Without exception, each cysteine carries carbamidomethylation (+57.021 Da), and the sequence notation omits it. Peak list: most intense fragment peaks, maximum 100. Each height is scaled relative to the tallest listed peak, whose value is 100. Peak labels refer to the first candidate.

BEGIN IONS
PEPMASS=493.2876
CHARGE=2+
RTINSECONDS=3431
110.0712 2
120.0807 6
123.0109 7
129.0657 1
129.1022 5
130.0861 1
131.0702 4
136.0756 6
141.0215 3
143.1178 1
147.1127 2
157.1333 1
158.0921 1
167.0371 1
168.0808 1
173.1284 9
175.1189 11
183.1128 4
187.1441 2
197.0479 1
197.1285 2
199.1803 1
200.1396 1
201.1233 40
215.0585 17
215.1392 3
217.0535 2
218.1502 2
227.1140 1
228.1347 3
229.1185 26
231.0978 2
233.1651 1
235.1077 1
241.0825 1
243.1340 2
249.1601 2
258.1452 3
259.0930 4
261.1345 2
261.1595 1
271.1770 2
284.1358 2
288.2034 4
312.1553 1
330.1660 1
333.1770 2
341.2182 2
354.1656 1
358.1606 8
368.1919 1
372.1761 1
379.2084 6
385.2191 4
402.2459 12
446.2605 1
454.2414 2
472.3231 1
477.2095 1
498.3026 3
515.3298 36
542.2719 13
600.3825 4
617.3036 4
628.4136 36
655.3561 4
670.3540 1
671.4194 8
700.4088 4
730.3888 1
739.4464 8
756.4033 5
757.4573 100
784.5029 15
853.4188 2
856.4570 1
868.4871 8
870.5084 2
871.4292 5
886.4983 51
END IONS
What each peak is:
| m/z | ion |
|---|---|
| 175.12 | y1 |
| 288.20 | y2 |
| 402.25 | y3 |
| 515.33 | y4 |
| 628.41 | y5 |
| 757.46 | y6 |
| 886.50 | y7 |
| 229.12 | b2 |
| 358.16 | b3 |
| 158.09 | y1-17 |
| 271.18 | y2-17 |
| 385.22 | y3-17 |
| 498.30 | y4-17 |
| 739.45 | y6-18 |
| 868.49 | y7-18 |
| 201.12 | a2 |
| 330.17 | a3 |
| 200.14 | int(LN-28) |
| 215.14 | int(EI-28) |
| 228.13 | int(LN) |
| 231.10 | int(EE-28) |
| 241.08 | int(EE-18) |
| 243.13 | int(EI) |
| 259.09 | int(EE) |
| 341.22 | int(ILN) |
| 354.17 | int(EEI-18) |
| 372.18 | int(EEI) |
Best candidate: VEEILNLR
Match probability: 99%
Close rivals: none in contention
Modifications: none
Formula: C43H76N12O14
Theoretical neutral mass: 984.5604 Da
Error: +0.3 ppm
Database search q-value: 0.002
Precursor neutral mass: 984.561 Da
Stretches of unproven order: none
Looks chimeric with: LDTIGFYR (2+, m/z 492.76): y4 542.27, y5 655.36, y6 756.40, y7 871.43

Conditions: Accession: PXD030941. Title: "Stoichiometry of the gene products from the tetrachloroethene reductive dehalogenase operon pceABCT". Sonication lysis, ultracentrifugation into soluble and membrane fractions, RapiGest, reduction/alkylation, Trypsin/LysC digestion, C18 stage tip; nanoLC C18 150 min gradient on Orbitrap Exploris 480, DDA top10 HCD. Proteins were proteolysed with trypsin. For these measurements the instrument was Orbitrap Exploris 480.